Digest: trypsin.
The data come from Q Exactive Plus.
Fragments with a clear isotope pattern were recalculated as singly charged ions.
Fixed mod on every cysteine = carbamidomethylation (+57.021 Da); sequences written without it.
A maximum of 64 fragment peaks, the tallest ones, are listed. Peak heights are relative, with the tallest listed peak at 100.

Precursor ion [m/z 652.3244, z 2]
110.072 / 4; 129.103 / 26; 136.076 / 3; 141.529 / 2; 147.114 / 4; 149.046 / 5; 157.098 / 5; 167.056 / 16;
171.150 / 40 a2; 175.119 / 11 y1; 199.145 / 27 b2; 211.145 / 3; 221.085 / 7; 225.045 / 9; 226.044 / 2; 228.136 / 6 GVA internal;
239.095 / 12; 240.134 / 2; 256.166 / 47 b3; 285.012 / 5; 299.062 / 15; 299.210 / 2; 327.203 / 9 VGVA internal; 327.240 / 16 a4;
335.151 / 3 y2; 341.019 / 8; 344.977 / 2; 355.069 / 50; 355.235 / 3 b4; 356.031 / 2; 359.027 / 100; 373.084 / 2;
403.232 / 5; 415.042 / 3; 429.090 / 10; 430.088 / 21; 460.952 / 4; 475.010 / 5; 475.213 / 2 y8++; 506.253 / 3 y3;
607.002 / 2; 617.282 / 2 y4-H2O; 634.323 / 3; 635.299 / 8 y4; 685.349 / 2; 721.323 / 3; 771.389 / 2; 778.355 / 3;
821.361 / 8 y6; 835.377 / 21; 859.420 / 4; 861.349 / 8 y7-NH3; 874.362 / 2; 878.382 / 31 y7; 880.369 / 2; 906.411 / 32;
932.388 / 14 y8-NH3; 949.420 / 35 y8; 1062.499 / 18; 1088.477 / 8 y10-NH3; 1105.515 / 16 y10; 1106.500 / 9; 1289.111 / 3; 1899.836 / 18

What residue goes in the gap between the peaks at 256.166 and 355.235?
Spacing 99.069 -> valine (V), residue mass 99.068.

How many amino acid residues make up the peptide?
The peptide is 12 residues long.

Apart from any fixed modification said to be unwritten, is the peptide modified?
Yes, the peptide bears carbamylation on K10.

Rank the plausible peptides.
VVGVAGGEEK[Carbamyl]CR
ID confidence: probable, 90%
Could also be: none found

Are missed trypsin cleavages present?
The peptide contains none.

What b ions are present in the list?
b2, b3 and b4.

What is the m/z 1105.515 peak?
m/z 1105.515 = y10; the last 10 residues (GVAGGEEKCR), charge 1+.

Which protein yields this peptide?
NADP-dependent oxidoreductase (HWQ14_15860, A0A7H8UHL3), residues 177 to 188.